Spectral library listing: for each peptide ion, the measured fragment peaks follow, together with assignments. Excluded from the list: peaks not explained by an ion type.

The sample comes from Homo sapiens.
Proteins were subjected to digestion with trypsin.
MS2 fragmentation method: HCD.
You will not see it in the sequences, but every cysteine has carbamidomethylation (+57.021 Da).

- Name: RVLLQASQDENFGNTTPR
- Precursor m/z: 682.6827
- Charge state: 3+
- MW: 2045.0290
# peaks
101.07 38% imm Q, 120.08 45% b2-NH3^2+, 175.12 11% y1, 272.17 47% y2, 331.12 9% int(SQD), 341.22 10% b6^2+,
369.26 24% b3, 373.22 10% y3, 400.22 11% int(LQAS), 474.27 10% y4, 482.34 36% b4, 610.40 49% b5,
645.33 100% y6, 701.35 21% b12^2+, 768.47 35% b7, 792.39 37% y7, 896.52 21% b8, 906.43 27% y8,
1011.55 10% b9, 1150.50 13% y10
Probability correct: 99%

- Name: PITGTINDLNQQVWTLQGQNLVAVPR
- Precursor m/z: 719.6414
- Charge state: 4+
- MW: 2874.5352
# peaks
159.09 10% imm W, 175.12 10% y1, 183.15 9% a2, 186.09 5% int(QG), 200.14 3% int(IN-CO), 211.14 8% b2,
228.13 6% int(IN), 243.11 8% int(NQ), 255.14 8% y2-NH3, 257.12 5% int(QQ), 272.17 61% y2, 312.19 6% b3,
371.24 28% y3, 413.21 5% int(GQNL), 442.28 100% y4, 452.25 7% b5-H2O, 470.26 7% b5, 541.35 96% y5,
565.33 8% b6-H2O, 583.34 11% b6, 654.44 13% y6, 768.47 15% y7, 812.42 19% b8, 907.49 3% b9-H2O,
908.48 5% b9-NH3, 925.50 9% b9, 953.55 20% y9, 1081.62 6% y10, 1167.60 5% b11
Probability correct: 99%

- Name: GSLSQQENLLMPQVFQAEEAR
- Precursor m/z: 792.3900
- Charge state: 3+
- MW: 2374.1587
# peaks
101.07 10% imm Q, 104.05 10% imm M, 120.08 34% imm F, 175.12 14% y1, 201.12 9% int(SL), 226.12 100% int(PQ),
246.16 33% y2, 325.19 28% int(PQV), 375.20 25% y3, 575.28 36% y5, 703.34 30% y6, 850.41 70% y7,
949.48 61% y8, 957.46 12% b9, 1077.53 26% y9, 1174.59 74% y10
Probability correct: 99%

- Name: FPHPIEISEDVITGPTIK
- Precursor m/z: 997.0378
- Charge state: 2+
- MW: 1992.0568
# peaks
110.07 23% imm H, 183.15 6% int(PI-CO), 211.14 4% int(PI), 217.13 4% a2, 235.12 34% int(PH), 260.20 4% y2,
340.19 9% int(PIE), 364.18 19% b3-H2O, 382.19 46% b3, 453.27 4% int(PIEI), 458.30 9% y4, 515.32 19% y5,
616.37 21% y6, 729.45 8% y7, 806.45 11% y15^2+, 828.52 9% y8, 865.97 100% y16-H2O^2+, 874.97 92% y16^2+,
943.55 5% y9, 988.03 4% precursor-H2O^2+, 1072.59 5% y10, 1159.62 17% y11, 1165.56 4% b10, 1264.62 5% b11,
1272.70 11% y12, 1377.70 6% b12, 1401.75 16% y13, 1514.82 14% y14, 1611.89 45% y15, 1748.96 4% y16
Probability correct: 99%